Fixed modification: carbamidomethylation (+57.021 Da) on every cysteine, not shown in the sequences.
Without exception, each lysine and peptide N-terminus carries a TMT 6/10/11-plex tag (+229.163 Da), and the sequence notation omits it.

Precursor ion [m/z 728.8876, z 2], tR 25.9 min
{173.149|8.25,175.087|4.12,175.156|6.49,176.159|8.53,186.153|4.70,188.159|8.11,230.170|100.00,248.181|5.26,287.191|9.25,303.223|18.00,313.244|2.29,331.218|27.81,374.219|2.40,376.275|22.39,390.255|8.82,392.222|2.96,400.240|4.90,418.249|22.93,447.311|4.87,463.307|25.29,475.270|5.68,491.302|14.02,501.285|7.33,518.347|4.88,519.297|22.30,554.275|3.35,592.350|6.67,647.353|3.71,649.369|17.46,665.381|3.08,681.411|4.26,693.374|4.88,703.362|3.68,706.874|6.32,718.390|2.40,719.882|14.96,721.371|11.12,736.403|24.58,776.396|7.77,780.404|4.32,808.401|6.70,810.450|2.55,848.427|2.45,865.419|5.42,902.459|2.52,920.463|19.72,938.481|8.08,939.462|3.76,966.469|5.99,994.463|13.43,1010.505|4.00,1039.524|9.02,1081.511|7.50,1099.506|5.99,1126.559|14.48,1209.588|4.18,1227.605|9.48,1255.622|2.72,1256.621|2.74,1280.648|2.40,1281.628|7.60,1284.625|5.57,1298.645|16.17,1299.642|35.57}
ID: TSTW(+15.99)SGESK (prob. 0.90)
Modifications: oxidation on W4
Formula: C57[13C]8H103N13[15N]2O22
Calculated monoisotopic mass: 1455.7611 Da
Error: -0.3 ppm
Matched intensity: 67%
Backbone bonds with an ion: 8 of 8
Source protein: Nucleolin (Ncl, P09405)
Species: Mus musculus
Measured neutral mass: 1455.761 Da
Stretches of unproven order: none
Fragment annotation: {"230.170": "intact tag", "303.223": "a1", "331.218": "b1", "376.275": "y1", "390.255": "a2", "400.240": "b2-H2O", "418.249": "b2", "463.307": "y2", "491.302": "a3", "501.285": "b3-H2O", "519.297": "b3", "592.350": "y3", "649.369": "y4", "693.374": "a4", "703.362": "b4-H2O", "718.390": "y5-H2O", "719.882": "p-H2O(2+)", "721.371": "b4", "736.403": "y5", "780.404": "a5", "808.401": "b5", "865.419": "b6", "920.463": "y6-H2O", "938.481": "y6", "966.469": "a7", "994.463": "b7", "1039.524": "y7", "1126.559": "y8"}

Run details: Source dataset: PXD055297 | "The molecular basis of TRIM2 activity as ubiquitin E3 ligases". Organisms in this study: Homo sapiens and Mus musculus. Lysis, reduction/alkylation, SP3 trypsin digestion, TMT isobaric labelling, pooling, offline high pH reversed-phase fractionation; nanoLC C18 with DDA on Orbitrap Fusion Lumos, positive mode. Conditions of this sample: method: TMT isobaric labelling, high pH reversed-phase fractionation, nanoLC-MS/MS DDA; fraction: fraction 11. Proteins were cut into peptides with trypsin. The fragments were produced by HCD.